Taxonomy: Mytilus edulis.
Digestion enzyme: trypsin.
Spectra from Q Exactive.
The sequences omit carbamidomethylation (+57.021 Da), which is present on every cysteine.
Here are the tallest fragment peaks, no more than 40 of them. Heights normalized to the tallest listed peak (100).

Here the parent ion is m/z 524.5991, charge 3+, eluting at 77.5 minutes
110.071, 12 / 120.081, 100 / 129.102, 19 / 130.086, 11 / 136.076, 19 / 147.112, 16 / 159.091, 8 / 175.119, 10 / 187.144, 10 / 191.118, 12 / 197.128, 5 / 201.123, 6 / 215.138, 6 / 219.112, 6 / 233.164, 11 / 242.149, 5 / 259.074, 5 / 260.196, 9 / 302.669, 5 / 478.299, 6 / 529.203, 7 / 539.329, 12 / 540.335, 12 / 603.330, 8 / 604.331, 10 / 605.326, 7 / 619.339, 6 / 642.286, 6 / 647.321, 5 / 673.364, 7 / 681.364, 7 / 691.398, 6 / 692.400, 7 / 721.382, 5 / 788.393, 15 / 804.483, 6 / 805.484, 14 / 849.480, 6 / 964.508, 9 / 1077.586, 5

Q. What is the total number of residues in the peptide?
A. 13 residues in total.

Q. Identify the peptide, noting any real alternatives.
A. FAEM[Oxidation]IDKQDFALK
ID confidence: 99%

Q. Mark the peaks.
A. imm. F at 120.081 | y1-18 at 129.102 | y1 at 147.112 | a2 at 191.118 | y1-17 at 130.086 | y8 at 964.508 | y2 at 260.196 | y7 at 849.480 | y4 at 478.299 | b2 at 219.112 | y9 at 1077.586 | y6 at 721.382

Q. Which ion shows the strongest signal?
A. The signal at m/z 120.081 is annotated imm. F: the immonium ion of phenylalanine.

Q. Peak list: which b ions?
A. b2.

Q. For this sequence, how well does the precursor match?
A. Theoretical m/z 524.5973; mass error +3.4 ppm.